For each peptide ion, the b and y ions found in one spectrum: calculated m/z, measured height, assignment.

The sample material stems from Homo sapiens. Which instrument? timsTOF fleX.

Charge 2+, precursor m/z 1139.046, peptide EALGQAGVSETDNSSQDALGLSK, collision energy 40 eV
* MZ: 404.250 relInt: 41 label: y4
* MZ: 517.334 relInt: 22 label: y5
* MZ: 570.288 relInt: 85 label: b6
* MZ: 703.398 relInt: 100 label: y7
* MZ: 726.378 relInt: 47 label: b8
* MZ: 813.410 relInt: 62 label: b9
* MZ: 918.489 relInt: 45 label: y9
* MZ: 1335.639 relInt: 44 label: y13

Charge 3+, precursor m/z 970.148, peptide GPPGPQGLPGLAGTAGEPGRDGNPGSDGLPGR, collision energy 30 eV
* MZ: 513.752 relInt: 2 label: y11^2+
* MZ: 704.373 relInt: 9 label: b8
* MZ: 726.353 relInt: 13 label: y15^2+
* MZ: 858.447 relInt: 8 label: b10
* MZ: 970.485 relInt: 100 label: b22^2+
* MZ: 971.531 relInt: 12 label: b11
* MZ: 1103.036 relInt: 16 label: y24^2+
* MZ: 1159.578 relInt: 19 label: y25^2+
* MZ: 1271.674 relInt: 2 label: b15

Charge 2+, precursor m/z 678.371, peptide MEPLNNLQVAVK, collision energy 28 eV
* MZ: 317.218 relInt: 35 label: y3
* MZ: 416.287 relInt: 45 label: y4
* MZ: 544.345 relInt: 62 label: y5
* MZ: 657.429 relInt: 45 label: y6
* MZ: 771.472 relInt: 100 label: y7
* MZ: 812.397 relInt: 22 label: b7
* MZ: 885.515 relInt: 41 label: y8
* MZ: 940.456 relInt: 44 label: b8
* MZ: 998.599 relInt: 20 label: y9
* MZ: 1039.524 relInt: 27 label: b9
* MZ: 1095.652 relInt: 69 label: y10

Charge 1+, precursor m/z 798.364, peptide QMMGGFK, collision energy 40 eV
* MZ: 260.106 relInt: 67 label: b2
* MZ: 294.181 relInt: 70 label: y2
* MZ: 351.203 relInt: 89 label: y3
* MZ: 408.224 relInt: 95 label: y4
* MZ: 505.190 relInt: 100 label: b5
* MZ: 539.265 relInt: 71 label: y5
* MZ: 652.258 relInt: 86 label: b6

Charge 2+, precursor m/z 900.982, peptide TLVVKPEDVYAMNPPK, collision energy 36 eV
* MZ: 215.139 relInt: 91 label: b2
* MZ: 314.207 relInt: 78 label: b3
* MZ: 341.218 relInt: 100 label: y3
* MZ: 413.276 relInt: 67 label: b4
* MZ: 541.371 relInt: 67 label: b5
* MZ: 586.302 relInt: 44 label: y5
* MZ: 767.466 relInt: 51 label: b7
* MZ: 820.402 relInt: 41 label: y7
* MZ: 919.471 relInt: 61 label: y8
* MZ: 1260.593 relInt: 77 label: y11
* MZ: 1346.702 relInt: 21 label: b12
* MZ: 1388.688 relInt: 50 label: y12
* MZ: 1460.745 relInt: 41 label: b13
* MZ: 1557.798 relInt: 8 label: b14
* MZ: 1586.825 relInt: 43 label: y14